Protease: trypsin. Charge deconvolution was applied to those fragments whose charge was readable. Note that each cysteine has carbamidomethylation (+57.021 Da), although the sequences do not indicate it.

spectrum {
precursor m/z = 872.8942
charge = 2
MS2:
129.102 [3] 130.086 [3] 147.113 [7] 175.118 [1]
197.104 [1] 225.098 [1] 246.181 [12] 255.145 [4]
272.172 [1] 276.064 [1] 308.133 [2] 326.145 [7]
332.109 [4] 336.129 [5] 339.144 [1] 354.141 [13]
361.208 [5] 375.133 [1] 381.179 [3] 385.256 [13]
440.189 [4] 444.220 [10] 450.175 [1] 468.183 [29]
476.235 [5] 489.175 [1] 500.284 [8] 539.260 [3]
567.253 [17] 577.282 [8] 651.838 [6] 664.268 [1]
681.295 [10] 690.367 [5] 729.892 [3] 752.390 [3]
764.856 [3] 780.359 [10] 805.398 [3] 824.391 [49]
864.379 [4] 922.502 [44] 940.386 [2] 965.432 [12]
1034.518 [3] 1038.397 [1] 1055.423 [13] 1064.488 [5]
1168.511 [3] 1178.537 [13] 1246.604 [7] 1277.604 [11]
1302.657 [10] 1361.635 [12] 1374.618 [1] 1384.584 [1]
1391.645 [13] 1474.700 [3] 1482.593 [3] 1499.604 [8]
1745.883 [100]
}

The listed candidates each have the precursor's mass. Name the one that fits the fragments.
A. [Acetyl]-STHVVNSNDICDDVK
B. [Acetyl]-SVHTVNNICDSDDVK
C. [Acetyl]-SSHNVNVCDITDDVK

(C)

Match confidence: very high, 99%
Assigned peaks: y1-H2O 129.102; y1-NH3 130.086; y1 147.113; int(SH-CO) 197.104; int(SH) 225.098; y2 246.181; int(CD) 276.064; a3 326.145; int(TDD) 332.109; b3-H2O 336.129; int(SHN) 339.144; b3 354.141; y3 361.208; int(VCD) 375.133; a4 440.189; b4-H2O 450.175; b4 468.183; y4 476.235; int(NVCD) 489.175; a5 539.260; b5 567.253; y5 577.282; b6-NH3 664.268; b6 681.295; y6 690.367; y13++ 764.856; b7 780.359; y7 805.398; precursor-NH3++ 864.379; b8 940.386; y8 965.432; b9-NH3 1038.397; b9 1055.423; y9 1064.488; b10 1168.511; y10 1178.537; y11 1277.604; y12-NH3 1374.618; b12 1384.584; y12 1391.645; b13-NH3 1482.593; b13 1499.604